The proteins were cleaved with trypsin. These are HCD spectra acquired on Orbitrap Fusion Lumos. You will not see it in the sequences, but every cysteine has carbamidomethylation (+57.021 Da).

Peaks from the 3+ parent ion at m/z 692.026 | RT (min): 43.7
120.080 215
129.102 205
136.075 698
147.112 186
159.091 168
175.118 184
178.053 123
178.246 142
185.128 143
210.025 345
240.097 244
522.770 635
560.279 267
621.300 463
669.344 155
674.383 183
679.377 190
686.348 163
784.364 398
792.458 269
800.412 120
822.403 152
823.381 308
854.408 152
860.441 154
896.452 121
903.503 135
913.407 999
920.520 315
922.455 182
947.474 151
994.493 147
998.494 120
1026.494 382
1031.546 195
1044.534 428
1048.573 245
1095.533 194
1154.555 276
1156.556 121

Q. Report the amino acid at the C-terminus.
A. Lysine (K)

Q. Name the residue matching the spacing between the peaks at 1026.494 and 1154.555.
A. Between the peaks lies a gap of 128.061, matching glutamine (Q), for which the residue mass is 128.059.

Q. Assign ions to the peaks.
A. 147.11 [y1 +K]; 679.38 [y5]; 792.46 [y6 +L]; 920.52 [y7 +Q]; 1048.57 [y8 +Q]; 621.30 [b5]; 784.36 [b6 +Y]; 913.41 [b7 +E]; 1026.49 [b8 +L]; 1154.56 [b9 +Q]; 129.10 [y1-H2O]; 903.50 [y7-NH3]; 1031.55 [y8-NH3]; 998.49 [a8]; 686.35 [precursor-NH3+++]; 120.08 [imm(F)]; 136.08 [imm(Y)]

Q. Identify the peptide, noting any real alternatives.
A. RFSTEYELQQLEQFKK
Posterior probability: 0.99
Other possibilities: n/a

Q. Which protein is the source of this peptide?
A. Aminopeptidase N (ANPEP, P15144), residues 908 to 923.